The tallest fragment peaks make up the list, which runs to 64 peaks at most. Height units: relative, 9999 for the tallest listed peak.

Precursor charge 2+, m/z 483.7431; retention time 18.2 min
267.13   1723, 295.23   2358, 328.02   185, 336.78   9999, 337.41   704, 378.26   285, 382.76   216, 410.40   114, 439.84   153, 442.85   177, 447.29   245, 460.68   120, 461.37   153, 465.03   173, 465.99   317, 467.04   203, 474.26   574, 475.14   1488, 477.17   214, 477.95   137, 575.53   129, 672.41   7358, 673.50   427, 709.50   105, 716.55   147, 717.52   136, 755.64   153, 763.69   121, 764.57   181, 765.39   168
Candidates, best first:
* FFPQNSAR	very high
Modified residues: none
Precursor mass error: -0.3 ppm
Bonds covered: 2 of 7
Precursor neutral mass: 965.472 Da
Peak annotations:
ion	m/z
a2+	267.13
b2+	295.23
y6++	336.78
y4+	447.29
prec-H2O++	475.14
y6+	672.41
y6+ M+1	673.50

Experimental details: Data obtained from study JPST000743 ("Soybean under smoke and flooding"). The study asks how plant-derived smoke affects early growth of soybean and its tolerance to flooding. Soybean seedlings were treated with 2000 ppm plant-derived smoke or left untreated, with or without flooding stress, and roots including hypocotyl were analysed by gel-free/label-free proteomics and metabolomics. Recorded for this sample: organism: Glycine max. Proteolysis: trypsin. The instrument in this experiment was LTQ Orbitrap. Fragment tolerance: 0.5 m/z.